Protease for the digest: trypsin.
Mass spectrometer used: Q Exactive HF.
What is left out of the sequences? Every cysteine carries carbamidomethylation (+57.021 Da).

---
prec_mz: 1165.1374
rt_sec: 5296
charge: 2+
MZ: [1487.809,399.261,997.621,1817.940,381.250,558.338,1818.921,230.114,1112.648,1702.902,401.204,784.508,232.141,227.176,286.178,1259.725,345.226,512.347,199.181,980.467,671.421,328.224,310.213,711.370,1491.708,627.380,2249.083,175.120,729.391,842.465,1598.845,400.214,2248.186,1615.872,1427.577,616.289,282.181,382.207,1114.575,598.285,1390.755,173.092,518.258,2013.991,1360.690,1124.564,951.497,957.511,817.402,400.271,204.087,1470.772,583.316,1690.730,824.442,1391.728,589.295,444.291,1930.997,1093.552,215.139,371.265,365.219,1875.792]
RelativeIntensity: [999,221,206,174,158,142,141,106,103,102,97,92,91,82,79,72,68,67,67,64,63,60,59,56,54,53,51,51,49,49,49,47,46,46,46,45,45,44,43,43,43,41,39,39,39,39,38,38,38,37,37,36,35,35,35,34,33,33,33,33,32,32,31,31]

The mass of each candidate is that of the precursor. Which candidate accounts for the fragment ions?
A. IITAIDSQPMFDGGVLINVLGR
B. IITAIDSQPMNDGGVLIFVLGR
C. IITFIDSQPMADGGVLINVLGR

IITAIDSQPMFDGGVLINVLGR, labeled A.

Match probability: 99%
Identified fragments: 173.092 [int TA], 175.120 [y1], 199.181 [a2], 215.139 [int IT], 227.176 [b2], 232.141 [y2], 286.178 [int ITA], 310.213 [b3-H2O], 328.224 [b3], 345.226 [y3], 371.265 [a4], 381.250 [b4-H2O], 399.261 [b4], 401.204 [int TAID], 444.291 [y4], 512.347 [b5], 558.338 [y5], 627.380 [b6], 671.421 [y6], 784.508 [y7], 842.465 [b8], 997.621 [y10], 1112.648 [y11], 1259.725 [y12], 1390.755 [y13], 1470.772 [y14-NH3], 1487.809 [y14], 1598.845 [y15-NH3], 1615.872 [y15], 1702.902 [y16], 1817.940 [y17], 1930.997 [y18]